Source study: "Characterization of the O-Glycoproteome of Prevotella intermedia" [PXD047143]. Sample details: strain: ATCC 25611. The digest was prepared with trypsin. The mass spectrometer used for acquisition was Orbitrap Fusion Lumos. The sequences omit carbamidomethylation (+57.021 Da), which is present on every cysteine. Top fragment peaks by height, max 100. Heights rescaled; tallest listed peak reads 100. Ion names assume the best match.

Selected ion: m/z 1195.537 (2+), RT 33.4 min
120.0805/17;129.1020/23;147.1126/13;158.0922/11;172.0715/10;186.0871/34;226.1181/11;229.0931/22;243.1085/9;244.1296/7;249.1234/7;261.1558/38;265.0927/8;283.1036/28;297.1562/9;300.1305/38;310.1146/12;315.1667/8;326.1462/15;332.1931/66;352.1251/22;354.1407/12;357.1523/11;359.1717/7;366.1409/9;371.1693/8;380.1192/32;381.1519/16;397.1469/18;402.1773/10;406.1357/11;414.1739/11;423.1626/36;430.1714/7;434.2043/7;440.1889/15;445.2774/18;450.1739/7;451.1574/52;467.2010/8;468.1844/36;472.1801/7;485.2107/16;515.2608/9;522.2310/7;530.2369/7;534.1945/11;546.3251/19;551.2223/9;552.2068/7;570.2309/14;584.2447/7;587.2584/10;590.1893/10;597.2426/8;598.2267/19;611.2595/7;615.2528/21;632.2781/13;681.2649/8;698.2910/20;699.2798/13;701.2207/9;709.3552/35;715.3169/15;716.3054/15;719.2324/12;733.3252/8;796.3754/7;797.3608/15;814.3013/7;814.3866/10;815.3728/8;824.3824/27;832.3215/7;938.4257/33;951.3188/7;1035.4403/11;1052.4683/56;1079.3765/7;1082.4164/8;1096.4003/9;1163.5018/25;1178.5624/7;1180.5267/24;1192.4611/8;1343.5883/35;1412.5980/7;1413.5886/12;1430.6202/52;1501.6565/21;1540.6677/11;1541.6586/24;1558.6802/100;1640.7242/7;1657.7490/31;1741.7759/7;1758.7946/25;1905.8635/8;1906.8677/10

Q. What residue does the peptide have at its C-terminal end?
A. That is lysine (K).

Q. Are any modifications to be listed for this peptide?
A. Yes. Mods: dioxidation on M18.

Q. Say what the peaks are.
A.
| m/z | ion |
|---|---|
| 1558.6802 | y14 |
| 332.1931 | y3 |
| 1052.4683 | y9 |
| 1430.6202 | y12 |
| 261.1558 | y2 |
| 300.1305 | b3 |
| 468.1844 | b6-NH3 |
| 709.3552 | y6 |
| 1343.5883 | y11 |
| 186.0871 | b2 |
| 938.4257 | y8 |
| 1657.7490 | y15 |
| 283.1036 | b3-NH3 |
| 824.3824 | y7 |
| 1758.7946 | y16 |
| 1163.5018 | y10-NH3 |
| 1541.6586 | y14-NH3 |
| 1180.5267 | y10 |
| 129.1020 | y1-H2O |
| 229.0931 | internal NN |
| 1501.6565 | y13 |
| 615.2528 | b7-NH3 |
| 546.3251 | y5 |
| 445.2774 | y4 |
| 397.1469 | b5-NH3 |
| 120.0805 | immonium F |
| 485.2107 | b6 |
| 716.3054 | b8-NH3 |
| 715.3169 | b8-H2O |
| 147.1126 | y1 |
| 632.2781 | b7 |
| 1413.5886 | y12-NH3 |
| 357.1523 | b4 |
| 158.0922 | a2 |
| 1540.6677 | y14-H2O |
| 1035.4403 | y9-NH3 |
| 414.1739 | b5 |
| 1906.8677 | y17 isotope |
| 814.3866 | b9-H2O |
| 172.0715 | internal NG |
| 243.1085 | internal QN |
| 815.3728 | b9-NH3 |
| 733.3252 | b8 |
| 315.1667 | y3-NH3 |
| 1905.8635 | y17 |
| 467.2010 | b6-H2O |
| 472.1801 | internal QNND |
| 1640.7242 | y15-NH3 |
| 1741.7759 | y16-NH3 |
| 249.1234 | internal FT |
| 244.1296 | y2-NH3 |

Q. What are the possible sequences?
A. NANGGAFTVGASYQNNDM[Dioxidation]TIANK (strong, 90%)

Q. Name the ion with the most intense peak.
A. m/z 1558.6802 = y14; the last 14 residues (GASYQNNDMTIANK), charge 1+.

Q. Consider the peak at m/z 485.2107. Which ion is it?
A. The ion b6 accounts for m/z 485.2107: the first 6 residues (NANGGA), charge 1+.

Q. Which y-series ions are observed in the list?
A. y1, y2, y3, y4, y5, y6, y7, y8, y9, y10, y11, y12, y13, y14, y15, y16 and y17.